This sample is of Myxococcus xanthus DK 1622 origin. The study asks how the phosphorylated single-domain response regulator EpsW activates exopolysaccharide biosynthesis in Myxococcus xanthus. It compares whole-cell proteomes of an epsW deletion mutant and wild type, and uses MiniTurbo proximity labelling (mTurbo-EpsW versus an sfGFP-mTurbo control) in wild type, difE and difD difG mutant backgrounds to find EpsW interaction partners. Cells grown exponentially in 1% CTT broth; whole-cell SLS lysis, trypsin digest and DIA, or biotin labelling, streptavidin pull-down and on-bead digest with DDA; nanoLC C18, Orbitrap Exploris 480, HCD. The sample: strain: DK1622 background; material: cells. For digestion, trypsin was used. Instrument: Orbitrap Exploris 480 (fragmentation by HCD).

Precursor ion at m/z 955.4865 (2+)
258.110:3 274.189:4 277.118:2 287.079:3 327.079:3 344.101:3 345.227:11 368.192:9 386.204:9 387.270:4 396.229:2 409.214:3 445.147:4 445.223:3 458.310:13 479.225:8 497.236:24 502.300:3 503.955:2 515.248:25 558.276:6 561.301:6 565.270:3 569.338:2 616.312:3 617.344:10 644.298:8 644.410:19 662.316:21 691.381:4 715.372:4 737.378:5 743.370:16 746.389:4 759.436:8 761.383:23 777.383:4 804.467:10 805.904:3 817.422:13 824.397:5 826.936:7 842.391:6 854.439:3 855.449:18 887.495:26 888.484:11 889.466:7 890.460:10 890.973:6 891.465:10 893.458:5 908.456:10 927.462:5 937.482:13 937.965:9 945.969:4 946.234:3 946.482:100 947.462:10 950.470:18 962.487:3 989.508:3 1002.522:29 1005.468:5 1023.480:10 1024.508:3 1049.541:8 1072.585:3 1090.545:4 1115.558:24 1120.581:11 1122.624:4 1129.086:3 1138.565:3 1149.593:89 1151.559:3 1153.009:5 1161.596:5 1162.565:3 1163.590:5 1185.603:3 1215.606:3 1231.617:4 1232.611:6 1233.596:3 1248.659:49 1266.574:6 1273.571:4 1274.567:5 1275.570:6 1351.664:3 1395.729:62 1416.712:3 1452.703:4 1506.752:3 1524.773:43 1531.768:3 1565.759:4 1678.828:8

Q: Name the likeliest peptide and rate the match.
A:
#1 EAGKEFVFDQDSVLIGR, probability 99%

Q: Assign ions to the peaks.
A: prec-H2O^2 = 946.482, y10 = 1149.593, y12 = 1395.729, y11 = 1248.659, y13 = 1524.773, y9 = 1002.522, y8 = 887.495, b5 = 515.248, b5-H2O = 497.236, b7 = 761.383, b6 = 662.316, y6 = 644.410, y15^2 = 855.449, b7-H2O = 743.370, y4 = 458.310, y3 = 345.227, b8 = 908.456, b9 = 1023.480, b4 = 386.204, b4-H2O = 368.192, b6-H2O = 644.298, y7 = 759.436, b15 = 1678.828, y14^2 = 826.936, y16^2 = 890.973, b11 = 1266.574, b9-H2O = 1005.468, b14 = 1565.759, y13-H2O = 1506.752, b3 = 258.110, int. EF = 277.118

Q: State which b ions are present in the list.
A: b3, b4, b5, b6, b7, b8, b9, b11, b14 and b15.

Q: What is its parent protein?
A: FHA domain protein (MXAN_1361, Q1DCK5), residues 12 to 28.

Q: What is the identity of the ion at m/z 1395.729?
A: m/z 1395.729, ion y12, the last 12 residues (FVFDQDSVLIGR), charge 1+.

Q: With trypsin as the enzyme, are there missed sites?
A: 1; cleavage was missed after K4.